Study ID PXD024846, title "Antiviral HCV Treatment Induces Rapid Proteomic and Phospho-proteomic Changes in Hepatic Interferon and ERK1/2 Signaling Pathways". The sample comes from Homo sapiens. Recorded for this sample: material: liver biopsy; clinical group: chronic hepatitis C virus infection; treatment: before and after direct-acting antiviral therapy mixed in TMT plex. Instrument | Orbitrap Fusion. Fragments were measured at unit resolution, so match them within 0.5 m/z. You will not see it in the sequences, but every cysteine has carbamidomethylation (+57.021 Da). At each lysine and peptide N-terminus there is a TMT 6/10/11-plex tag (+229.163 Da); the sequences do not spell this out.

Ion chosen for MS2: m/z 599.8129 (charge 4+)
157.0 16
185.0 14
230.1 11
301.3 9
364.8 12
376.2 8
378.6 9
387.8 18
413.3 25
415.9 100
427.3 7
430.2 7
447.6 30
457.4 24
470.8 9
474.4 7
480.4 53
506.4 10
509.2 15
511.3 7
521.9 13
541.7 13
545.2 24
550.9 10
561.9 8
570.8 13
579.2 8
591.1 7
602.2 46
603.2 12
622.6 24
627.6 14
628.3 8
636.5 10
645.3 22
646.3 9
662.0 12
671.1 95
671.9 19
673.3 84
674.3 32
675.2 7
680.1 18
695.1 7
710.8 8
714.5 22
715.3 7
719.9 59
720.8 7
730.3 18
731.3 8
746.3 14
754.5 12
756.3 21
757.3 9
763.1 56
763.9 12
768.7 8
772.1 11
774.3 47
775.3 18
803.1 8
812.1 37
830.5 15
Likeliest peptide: AEDGATPSPSNET(ph)PKK
Match confidence: 98%
Runners-up: n/a
Modified residues: phosphorylation on T13
Calculated monoisotopic mass: 2395.2241 Da
Share of listed intensity explained: 54%
Bond coverage: 10 of 15
Stretches of unproven order: A1-E2, P7-S8, P9-N11, P14-K15
Identified fragments:
ion	m/z
y3++	415.9
b5	673.3
y8++	719.9
y10-H3PO4++ or y9++	763.1
b6	774.3
b4	602.2
y10++	812.1
b5 isotope	674.3
b3	545.2
y4-H3PO4++	457.4
y9-H3PO4++	714.5
a5	645.3
b6-H2O	756.3
b6 isotope	775.3
y3	830.5
a6	746.3
y5++	570.8
y5-H3PO4++	521.9
b4 isotope	603.2
y4++	506.4
b6-H2O isotope	757.3
b8-H2O++	470.8
y1	376.2
b2	430.2